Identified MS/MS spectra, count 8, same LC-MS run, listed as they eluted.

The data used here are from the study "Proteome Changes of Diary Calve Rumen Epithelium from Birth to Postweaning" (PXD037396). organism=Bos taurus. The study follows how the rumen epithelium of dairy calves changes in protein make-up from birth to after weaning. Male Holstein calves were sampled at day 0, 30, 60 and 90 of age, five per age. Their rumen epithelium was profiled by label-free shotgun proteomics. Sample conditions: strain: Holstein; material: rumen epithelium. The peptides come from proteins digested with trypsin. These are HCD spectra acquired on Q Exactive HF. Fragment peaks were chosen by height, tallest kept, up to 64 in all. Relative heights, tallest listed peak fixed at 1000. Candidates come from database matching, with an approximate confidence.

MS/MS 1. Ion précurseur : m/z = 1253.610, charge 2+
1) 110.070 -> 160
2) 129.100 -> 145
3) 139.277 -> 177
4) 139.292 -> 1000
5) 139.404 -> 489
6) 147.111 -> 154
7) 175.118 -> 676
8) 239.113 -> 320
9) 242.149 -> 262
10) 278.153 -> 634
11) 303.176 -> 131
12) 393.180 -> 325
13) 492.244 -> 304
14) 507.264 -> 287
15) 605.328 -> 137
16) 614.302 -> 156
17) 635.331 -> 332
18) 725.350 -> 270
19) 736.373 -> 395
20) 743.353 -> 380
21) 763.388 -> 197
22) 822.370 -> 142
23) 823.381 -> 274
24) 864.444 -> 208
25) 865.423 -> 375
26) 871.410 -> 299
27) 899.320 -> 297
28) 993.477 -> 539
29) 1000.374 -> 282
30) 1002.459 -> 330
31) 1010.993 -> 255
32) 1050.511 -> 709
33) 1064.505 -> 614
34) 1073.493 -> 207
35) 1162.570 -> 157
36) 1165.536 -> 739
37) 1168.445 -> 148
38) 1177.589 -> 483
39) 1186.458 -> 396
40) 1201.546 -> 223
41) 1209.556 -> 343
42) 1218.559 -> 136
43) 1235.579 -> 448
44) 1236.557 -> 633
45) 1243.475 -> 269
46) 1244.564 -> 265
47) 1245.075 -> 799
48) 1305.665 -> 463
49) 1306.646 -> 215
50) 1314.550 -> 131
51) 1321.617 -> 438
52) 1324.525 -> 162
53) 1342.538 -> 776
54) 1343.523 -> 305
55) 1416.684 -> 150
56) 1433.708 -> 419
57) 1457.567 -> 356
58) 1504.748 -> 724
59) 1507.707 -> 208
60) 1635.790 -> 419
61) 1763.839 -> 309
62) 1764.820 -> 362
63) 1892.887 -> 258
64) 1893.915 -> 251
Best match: LQEDKEQMAQQLAQETQGFQR
ID confidence: confident
Next best: n/a
Explained intensity: 43%
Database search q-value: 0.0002
Species: Bos taurus
Precursor neutral mass: 2505.205 Da
Order not shown by the fragments: L1-Q2, E3-D4, G18-F19
Interpreted peaks: {"175.118": "y1", "303.176": "y2", "507.264": "y4", "635.331": "y5", "736.373": "y6", "865.423": "y7", "993.477": "y8", "1064.505": "y9", "1177.589": "y10", "1305.665": "y11", "1433.708": "y12", "1504.748": "y13", "1635.790": "y14", "1763.839": "y15", "1892.887": "y16", "1010.993": "y17++", "242.149": "b2", "614.302": "b5", "743.353": "b6", "871.410": "b7", "1002.459": "b8", "1073.493": "b9", "1201.546": "b10", "1416.684": "y12-NH3", "725.350": "b6-H2O", "1245.075": "parent-NH3++"}

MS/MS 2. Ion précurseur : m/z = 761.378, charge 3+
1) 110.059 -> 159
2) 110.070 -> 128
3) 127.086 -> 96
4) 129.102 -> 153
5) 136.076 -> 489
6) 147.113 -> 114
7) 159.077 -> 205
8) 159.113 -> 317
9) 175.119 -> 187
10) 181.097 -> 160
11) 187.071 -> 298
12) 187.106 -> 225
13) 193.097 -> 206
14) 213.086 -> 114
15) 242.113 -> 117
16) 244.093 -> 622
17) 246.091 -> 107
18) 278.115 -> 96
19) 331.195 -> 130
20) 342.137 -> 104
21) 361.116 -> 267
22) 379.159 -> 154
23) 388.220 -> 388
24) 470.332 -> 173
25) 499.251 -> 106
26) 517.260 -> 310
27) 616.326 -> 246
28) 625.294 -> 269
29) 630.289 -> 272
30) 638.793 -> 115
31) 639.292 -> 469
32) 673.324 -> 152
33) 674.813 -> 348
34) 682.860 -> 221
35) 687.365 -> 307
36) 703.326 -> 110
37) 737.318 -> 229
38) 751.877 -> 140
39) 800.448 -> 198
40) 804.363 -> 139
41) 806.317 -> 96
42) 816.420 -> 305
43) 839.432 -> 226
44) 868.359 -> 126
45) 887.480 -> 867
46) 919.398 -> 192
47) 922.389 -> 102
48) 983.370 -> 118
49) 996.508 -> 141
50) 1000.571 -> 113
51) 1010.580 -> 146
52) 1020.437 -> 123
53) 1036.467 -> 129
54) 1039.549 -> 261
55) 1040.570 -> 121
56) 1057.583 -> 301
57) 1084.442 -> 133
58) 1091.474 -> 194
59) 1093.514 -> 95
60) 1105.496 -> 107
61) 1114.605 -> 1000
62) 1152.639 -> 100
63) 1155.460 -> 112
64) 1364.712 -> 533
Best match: GGMDVSGGVSAPDISLGEGHVNVK
ID confidence: probable
Next best: n/a
Explained intensity: 15%
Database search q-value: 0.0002
Species: Bos taurus
Precursor neutral mass: 2281.112 Da
Order not shown by the fragments: G1-M3, V5-A11, P12-D13, S15-L16, G17-V23
Interpreted peaks: {"147.113": "y1", "839.432": "y8", "1039.549": "y10", "1152.639": "y11", "1364.712": "y13", "682.860": "y13++", "246.091": "b3", "361.116": "b4", "129.102": "y1-H2O", "110.070": "immonium H"}
Apparently also in the isolation window: DAGYGGISLAVEGPSK, 2+, precursor 760.88. Ions: b2 187.071, b3 244.093, y3 331.195, y4 388.220, y5 517.260, y6 616.326, y7 687.365, y8 800.448, y9 887.480, y11 1057.583, y12 1114.605

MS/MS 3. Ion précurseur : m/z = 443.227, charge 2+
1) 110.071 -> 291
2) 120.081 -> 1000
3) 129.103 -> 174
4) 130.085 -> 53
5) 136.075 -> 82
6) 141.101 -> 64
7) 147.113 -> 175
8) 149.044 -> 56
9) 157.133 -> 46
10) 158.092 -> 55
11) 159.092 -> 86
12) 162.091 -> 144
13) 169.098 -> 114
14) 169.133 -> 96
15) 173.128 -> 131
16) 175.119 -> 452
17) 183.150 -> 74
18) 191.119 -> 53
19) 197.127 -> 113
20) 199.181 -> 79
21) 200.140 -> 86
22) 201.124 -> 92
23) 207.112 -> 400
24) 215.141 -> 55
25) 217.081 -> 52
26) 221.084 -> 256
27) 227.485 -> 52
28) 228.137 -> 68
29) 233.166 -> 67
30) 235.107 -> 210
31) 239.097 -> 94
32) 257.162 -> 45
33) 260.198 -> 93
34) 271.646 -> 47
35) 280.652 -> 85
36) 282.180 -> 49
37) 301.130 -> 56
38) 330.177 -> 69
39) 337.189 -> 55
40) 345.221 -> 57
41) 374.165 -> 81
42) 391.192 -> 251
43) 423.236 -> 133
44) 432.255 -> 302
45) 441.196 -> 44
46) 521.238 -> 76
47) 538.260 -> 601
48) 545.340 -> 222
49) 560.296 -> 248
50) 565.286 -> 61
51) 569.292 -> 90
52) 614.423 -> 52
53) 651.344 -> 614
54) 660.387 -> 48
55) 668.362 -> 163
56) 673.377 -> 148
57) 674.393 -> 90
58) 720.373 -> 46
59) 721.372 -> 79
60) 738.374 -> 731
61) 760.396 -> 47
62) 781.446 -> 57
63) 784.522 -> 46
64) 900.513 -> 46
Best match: FSLFSER
ID confidence: confident
Next best: n/a
Explained intensity: 50%
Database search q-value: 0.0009
Species: Bos taurus
Precursor neutral mass: 884.439 Da
Order not shown by the fragments: S5-E6
Interpreted peaks: {"175.119": "y1", "391.192": "y3", "538.260": "y4", "651.344": "y5", "738.374": "y6", "235.107": "b2", "158.092": "y1-NH3", "374.165": "y3-NH3", "521.238": "y4-NH3", "330.177": "b3-H2O", "207.112": "a2", "173.128": "SL-CO internal", "201.124": "SL internal", "217.081": "SE internal", "120.081": "immonium F"}

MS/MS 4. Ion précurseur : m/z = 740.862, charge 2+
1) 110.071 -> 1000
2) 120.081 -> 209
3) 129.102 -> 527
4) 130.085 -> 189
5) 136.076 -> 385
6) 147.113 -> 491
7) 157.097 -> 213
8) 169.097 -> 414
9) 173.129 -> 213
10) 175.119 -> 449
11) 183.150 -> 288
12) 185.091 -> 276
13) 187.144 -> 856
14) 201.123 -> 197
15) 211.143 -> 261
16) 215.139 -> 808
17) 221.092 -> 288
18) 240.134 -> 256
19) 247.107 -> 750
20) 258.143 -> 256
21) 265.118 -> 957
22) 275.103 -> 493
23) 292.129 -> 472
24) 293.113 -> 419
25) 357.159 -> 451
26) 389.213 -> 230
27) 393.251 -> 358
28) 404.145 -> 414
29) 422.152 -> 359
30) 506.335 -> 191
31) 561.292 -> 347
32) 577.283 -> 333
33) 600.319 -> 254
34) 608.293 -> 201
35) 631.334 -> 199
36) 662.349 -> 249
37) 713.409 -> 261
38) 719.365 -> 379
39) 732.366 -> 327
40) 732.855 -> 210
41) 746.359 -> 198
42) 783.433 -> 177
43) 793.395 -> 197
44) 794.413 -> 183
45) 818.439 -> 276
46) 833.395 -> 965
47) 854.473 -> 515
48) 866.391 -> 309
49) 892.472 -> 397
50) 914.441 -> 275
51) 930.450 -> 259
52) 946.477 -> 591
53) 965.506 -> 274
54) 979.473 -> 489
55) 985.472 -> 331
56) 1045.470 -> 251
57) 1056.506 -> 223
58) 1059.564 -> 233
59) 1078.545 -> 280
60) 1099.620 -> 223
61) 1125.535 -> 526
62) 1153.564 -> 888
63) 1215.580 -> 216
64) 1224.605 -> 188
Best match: EYELLSDELNQK
ID confidence: confident
Next best: n/a
Explained intensity: 29%
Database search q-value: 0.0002
Species: Bos taurus
Precursor neutral mass: 1479.709 Da
Order not shown by the fragments: E1-Y2, E8-L9, N10-Q11
Interpreted peaks: {"147.113": "y1", "389.213": "y3", "631.334": "y5", "746.359": "y6", "833.395": "y7", "946.477": "y8", "1059.564": "y9", "293.113": "b2", "422.152": "b3", "129.102": "y1-H2O", "130.085": "y1-NH3", "258.143": "y2-NH3", "275.103": "b2-H2O", "404.145": "b3-H2O", "265.118": "a2", "136.076": "immonium Y"}

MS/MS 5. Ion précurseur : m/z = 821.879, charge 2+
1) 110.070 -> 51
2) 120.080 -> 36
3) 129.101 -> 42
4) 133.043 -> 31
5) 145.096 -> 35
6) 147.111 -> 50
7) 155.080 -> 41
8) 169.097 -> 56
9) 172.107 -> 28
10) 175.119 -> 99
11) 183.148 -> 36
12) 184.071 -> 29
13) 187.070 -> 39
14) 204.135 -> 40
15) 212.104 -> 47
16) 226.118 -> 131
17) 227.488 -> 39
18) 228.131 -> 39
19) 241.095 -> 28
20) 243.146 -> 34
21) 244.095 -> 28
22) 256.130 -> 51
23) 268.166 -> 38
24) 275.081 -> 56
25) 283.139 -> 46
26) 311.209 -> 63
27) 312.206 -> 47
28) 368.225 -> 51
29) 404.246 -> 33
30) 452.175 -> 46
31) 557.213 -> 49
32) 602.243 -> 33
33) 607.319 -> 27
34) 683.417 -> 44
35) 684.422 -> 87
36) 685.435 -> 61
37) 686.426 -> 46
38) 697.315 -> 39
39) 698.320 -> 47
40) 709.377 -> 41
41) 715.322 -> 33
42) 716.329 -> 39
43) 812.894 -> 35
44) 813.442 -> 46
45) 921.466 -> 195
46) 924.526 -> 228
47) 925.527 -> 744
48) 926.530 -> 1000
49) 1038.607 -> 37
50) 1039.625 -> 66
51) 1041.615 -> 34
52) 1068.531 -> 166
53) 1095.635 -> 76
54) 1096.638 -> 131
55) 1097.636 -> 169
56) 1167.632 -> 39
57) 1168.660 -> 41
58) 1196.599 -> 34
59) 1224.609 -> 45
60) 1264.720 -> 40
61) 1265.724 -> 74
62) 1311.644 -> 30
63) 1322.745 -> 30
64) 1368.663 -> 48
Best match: GGC[Carbamidomethyl]GSGVFPDSFASVAK
ID confidence: probable
Next best: n/a
Explained intensity: 16%
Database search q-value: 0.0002
Species: Bos taurus
Precursor neutral mass: 1641.743 Da
Order not shown by the fragments: G1-C3, G6-V7, P9-D10, S11-A13, S14-A16
Interpreted peaks: {"147.111": "y1", "404.246": "y4", "709.377": "y7", "921.466": "y9", "1068.531": "y10", "1224.609": "y12", "1311.644": "y13", "1368.663": "y14", "275.081": "b3", "129.101": "y1-H2O", "557.213": "b7-H2O", "120.080": "immonium F", "133.043": "immonium C(cam)"}

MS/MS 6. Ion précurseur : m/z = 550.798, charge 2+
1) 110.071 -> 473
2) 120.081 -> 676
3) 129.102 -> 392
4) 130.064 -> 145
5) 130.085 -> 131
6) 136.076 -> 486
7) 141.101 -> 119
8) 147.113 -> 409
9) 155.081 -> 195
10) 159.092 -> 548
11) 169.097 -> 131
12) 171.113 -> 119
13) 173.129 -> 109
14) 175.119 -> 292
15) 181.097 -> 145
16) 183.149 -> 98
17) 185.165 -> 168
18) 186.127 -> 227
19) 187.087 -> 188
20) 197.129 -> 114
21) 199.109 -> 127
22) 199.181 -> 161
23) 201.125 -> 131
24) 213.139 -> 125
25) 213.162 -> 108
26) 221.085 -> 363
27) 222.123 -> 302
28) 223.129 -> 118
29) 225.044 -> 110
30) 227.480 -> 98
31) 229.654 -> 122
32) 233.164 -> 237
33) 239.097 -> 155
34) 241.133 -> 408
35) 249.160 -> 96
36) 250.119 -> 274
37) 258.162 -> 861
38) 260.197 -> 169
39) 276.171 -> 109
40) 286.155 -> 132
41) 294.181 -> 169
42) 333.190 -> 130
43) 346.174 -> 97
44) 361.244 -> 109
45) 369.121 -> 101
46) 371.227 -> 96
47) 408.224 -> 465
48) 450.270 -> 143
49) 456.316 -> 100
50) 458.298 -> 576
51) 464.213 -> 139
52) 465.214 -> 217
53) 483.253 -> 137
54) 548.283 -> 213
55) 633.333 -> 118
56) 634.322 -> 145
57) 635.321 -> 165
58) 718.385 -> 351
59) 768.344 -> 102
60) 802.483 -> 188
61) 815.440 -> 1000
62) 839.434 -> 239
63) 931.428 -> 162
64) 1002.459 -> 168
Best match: WVPGLSQWK
ID confidence: confident
Next best: n/a
Explained intensity: 32%
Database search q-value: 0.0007
Species: Bos taurus
Precursor neutral mass: 1099.581 Da
Order not shown by the fragments: W1-V2, G4-L5, S6-Q7
Interpreted peaks: {"147.113": "y1", "333.190": "y2", "548.283": "y4", "718.385": "y6", "815.440": "y7", "408.224": "y7++", "286.155": "b2", "129.102": "y1-H2O", "130.085": "y1-NH3", "258.162": "a2", "483.253": "PGLSQ internal", "159.092": "immonium W"}

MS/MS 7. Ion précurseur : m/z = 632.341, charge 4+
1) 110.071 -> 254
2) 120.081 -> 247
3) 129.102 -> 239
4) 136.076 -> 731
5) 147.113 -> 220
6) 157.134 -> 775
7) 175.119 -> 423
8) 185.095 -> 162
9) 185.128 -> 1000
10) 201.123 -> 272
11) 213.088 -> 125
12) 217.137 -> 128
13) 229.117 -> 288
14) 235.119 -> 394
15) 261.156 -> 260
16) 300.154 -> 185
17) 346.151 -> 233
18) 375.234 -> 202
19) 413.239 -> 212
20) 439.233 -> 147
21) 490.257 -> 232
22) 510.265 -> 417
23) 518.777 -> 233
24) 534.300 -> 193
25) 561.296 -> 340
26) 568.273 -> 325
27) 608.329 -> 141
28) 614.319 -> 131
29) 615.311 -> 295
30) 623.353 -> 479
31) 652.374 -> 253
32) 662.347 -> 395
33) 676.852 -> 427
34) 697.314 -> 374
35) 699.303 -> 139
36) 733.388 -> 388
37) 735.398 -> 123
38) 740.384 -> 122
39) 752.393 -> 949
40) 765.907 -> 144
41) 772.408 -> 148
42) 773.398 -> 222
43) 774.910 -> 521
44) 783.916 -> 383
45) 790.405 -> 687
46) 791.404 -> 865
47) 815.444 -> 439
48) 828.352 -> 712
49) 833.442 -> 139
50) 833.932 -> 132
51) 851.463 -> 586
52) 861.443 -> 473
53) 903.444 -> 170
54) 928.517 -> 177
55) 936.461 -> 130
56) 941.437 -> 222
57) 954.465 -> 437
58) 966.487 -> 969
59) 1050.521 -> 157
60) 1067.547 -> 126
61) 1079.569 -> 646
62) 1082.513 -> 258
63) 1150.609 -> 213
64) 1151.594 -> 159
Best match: HPEPPERPLLGELTVAGATADSLR
ID confidence: probable
Next best: n/a
Explained intensity: 27%
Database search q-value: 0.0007
Precursor neutral mass: 2525.335 Da
Order not shown by the fragments: H1-P2, E3-E12, L13-T14, S22-L23
Interpreted peaks: {"175.119": "y1", "375.234": "y3", "490.257": "y4", "561.296": "y5", "662.347": "y6", "733.388": "y7", "790.405": "y8", "861.443": "y9", "235.119": "b2", "676.852": "b12++", "783.916": "b14++", "346.151": "b3-H2O", "774.910": "b14-H2O++", "1067.547": "b21-H2O++", "300.154": "LGE internal", "413.239": "LLGE internal", "110.071": "immonium H"}

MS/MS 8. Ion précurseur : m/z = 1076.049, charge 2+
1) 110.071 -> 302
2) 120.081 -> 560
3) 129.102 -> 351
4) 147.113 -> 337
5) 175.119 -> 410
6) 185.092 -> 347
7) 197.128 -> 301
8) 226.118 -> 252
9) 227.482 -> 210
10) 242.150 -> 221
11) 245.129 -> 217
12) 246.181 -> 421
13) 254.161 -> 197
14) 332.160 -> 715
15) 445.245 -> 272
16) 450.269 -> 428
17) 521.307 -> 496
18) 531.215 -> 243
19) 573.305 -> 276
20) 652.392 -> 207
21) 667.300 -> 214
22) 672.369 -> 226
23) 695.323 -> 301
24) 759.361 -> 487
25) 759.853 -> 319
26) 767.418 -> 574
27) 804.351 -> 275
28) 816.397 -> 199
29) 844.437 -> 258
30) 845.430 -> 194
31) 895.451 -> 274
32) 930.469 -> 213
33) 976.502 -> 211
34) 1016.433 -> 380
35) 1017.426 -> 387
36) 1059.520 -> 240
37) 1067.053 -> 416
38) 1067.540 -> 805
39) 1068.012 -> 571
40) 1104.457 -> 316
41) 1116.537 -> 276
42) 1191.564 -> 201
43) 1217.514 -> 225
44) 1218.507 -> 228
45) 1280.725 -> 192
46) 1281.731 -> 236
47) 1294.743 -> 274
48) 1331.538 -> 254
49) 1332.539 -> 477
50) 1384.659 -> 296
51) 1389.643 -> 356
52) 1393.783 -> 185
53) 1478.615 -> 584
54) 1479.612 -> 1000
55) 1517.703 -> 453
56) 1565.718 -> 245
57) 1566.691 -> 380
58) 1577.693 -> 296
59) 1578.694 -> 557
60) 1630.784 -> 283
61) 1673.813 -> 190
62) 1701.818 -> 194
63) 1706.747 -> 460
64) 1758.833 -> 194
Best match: RPWLVDYGESGEQIAGFVK
ID confidence: confident
Next best: n/a
Explained intensity: 37%
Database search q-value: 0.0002
Precursor neutral mass: 2150.083 Da
Order not shown by the fragments: R1-P2, W3-V5, G8-E9, S10-E12
Interpreted peaks: {"147.113": "y1", "246.181": "y2", "450.269": "y4", "521.307": "y5", "1384.659": "y13", "254.161": "b2", "652.392": "b5", "767.418": "b6", "930.469": "b7", "1116.537": "b9", "1389.643": "b12", "695.323": "b12++", "1517.703": "b13", "759.361": "b13++", "1630.784": "b14", "1701.818": "b15", "1758.833": "b16", "129.102": "y1-H2O", "1067.053": "parent-H2O++", "1067.540": "parent-NH3++", "242.150": "IAG internal", "120.081": "immonium F"}